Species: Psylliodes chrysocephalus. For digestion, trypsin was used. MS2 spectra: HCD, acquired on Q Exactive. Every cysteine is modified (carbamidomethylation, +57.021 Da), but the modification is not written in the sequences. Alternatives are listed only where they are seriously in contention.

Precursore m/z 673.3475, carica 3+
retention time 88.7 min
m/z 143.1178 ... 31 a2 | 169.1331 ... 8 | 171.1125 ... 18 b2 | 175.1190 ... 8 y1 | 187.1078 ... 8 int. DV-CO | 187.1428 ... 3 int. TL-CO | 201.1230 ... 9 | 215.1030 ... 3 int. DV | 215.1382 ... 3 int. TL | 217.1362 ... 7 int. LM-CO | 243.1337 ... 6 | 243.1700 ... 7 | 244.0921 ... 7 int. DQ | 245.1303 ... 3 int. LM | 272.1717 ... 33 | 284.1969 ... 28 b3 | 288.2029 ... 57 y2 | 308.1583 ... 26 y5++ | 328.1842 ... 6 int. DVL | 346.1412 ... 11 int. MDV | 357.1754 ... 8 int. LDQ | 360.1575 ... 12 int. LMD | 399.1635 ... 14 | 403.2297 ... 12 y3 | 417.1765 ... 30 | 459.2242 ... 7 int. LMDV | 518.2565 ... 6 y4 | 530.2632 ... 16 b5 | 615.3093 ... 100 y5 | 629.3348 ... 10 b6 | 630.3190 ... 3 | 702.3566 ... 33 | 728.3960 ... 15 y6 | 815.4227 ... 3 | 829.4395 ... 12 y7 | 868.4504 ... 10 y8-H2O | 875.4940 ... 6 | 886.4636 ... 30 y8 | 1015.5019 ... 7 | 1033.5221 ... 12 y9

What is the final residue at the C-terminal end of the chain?
Arginine (R).

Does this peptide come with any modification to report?
No reportable modification.

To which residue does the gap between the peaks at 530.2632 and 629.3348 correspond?
The difference is 99.0716, which corresponds to valine (V), residue mass 99.0684.

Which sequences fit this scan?
GILMDVLDQFGTLPDDIR (high, 99%)